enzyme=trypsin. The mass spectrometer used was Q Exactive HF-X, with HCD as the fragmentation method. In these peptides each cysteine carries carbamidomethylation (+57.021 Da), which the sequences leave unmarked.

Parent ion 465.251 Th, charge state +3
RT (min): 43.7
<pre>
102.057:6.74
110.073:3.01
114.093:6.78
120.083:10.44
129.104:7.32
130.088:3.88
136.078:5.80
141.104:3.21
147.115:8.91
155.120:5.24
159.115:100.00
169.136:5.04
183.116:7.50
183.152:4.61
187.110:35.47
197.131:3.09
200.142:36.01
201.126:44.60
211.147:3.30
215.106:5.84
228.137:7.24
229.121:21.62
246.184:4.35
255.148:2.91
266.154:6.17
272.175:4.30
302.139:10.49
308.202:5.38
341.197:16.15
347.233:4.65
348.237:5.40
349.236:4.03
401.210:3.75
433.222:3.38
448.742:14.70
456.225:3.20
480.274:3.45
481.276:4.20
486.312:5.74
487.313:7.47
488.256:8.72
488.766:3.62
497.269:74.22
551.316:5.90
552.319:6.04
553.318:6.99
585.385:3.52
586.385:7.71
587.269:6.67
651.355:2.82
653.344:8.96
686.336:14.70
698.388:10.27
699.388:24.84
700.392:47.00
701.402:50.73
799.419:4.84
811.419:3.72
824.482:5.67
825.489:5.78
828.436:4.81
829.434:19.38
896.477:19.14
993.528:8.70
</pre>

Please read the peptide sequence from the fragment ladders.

For precursor m/z 465.251 and charge 3+: neutral mass 1392.731 Da.

Starting from water plus a proton (19.018), the y series reads from the C-terminus:
y1 147.115: +128.097 = K
y3 341.197: +194.082 = a gap, perhaps G + H
y4 456.225: +115.028 = D
y5 587.269: +131.044 = M
y6 686.336: +99.067 = V
y7 799.419: +113.083 = L/I
y8 896.477: +97.058 = P
y9 993.528: +97.051 = P
Remaining mass between the last y ion and MH+: 400.21 = an unread stretch

The b series is read from the N-terminus and starts from a proton (1.007):
b2 187.110: +186.103 = a gap, perhaps S + V
b3 302.139: +115.029 = D
b4 401.210: +99.071 = V

Reading, N- to C-terminus: {186.103}DVPPLVMD{194.082}K (unresolved stretches are given as masses). Leu and Ile weigh the same, so both are written L.

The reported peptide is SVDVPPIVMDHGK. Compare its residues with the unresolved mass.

SV weighs 186.100, for the gap of 186.103.
HG weighs 194.080, for the gap of 194.082.
The whole peptide comes to 1392.707 Da, against 1392.731 measured.

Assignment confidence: 0.99
Peak assignments:
159.115,a2
497.269,y9++
187.110,b2
896.477,y8
341.197,y3
448.742,y8++
686.336,y6
302.139,b3
653.344,internal PPIVMD
147.115,y1
993.528,y9
129.104,y1-H2O
587.269,y5
215.106,internal VD
308.202,internal PPI
169.136,internal VP-CO
799.419,y7
183.152,internal PI-CO
130.088,y1-NH3
401.210,b4
211.147,internal PI
456.225,y4
197.131,internal VP
110.073,immonium H